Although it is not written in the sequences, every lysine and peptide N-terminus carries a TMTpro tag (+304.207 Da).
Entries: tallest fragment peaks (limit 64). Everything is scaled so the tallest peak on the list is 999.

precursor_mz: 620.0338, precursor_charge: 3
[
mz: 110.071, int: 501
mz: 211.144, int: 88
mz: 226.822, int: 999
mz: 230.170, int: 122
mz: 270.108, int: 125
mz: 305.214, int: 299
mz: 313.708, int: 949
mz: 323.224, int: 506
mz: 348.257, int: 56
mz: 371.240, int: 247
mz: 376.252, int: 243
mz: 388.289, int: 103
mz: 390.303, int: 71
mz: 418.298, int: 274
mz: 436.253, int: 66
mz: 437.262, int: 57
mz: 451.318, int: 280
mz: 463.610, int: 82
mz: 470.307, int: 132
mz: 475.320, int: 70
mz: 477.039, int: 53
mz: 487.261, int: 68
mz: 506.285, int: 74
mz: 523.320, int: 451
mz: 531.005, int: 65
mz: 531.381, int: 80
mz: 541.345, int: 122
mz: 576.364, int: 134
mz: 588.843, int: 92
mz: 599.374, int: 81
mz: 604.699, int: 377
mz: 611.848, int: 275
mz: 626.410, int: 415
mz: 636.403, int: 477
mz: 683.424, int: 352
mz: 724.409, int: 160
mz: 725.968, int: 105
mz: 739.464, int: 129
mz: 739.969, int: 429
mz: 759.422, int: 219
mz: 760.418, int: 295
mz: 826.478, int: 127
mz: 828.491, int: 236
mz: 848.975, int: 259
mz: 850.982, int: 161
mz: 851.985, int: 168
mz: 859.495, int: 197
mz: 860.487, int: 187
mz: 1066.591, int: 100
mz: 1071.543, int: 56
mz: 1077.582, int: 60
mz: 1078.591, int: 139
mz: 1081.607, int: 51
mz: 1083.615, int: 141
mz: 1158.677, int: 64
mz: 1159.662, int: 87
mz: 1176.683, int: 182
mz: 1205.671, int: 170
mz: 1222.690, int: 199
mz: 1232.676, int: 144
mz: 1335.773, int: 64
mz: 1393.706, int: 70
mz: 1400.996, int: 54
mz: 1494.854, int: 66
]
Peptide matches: {"AFLPGS(fo)LVDVRPVR": "25%"}
Neutral mass: 1857.080 Da
Assignments: 270.11 [internal PGS(fo)], 305.21 [tag ion], 313.71 [y5++], 348.26 [a1], 371.24 [y3], 376.25 [b1], 523.32 [b2], 611.85 [y11++], 626.41 [y5], 636.40 [b3], 724.41 [y6-NH3], 1205.67 [y11-NH3], 1222.69 [y11], 1232.68 [b9], 1335.77 [y12]

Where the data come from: Proteins were subjected to digestion with trypsin. The experiment used Orbitrap Fusion Lumos as its mass spectrometer.